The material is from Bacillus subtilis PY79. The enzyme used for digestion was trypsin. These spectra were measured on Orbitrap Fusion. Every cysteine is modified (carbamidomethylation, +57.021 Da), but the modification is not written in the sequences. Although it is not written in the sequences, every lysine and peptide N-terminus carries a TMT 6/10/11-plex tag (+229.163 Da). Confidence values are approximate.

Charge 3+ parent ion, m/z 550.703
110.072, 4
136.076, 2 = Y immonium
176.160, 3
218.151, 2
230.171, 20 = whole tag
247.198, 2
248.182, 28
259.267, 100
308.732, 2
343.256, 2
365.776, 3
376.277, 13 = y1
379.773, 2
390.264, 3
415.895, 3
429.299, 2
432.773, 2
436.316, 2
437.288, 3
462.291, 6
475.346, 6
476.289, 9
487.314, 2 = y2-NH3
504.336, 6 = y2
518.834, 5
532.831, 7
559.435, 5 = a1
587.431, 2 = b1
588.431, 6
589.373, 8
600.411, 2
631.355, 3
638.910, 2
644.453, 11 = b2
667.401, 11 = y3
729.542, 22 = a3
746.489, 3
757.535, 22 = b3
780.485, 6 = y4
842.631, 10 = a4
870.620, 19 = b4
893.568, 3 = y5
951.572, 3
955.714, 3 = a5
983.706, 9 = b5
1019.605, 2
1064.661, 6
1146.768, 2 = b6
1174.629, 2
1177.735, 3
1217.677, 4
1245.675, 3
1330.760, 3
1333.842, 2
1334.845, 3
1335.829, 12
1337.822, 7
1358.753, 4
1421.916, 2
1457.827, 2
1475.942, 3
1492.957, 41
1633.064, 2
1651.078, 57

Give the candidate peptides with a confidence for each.
  KGIIIYQK [99%]
Another precursor seems to contribute: KGYGSILVK (3+), giving 475.346: y2, 588.431: y3, 951.572: b5, 1064.661: b6, 1177.735: b7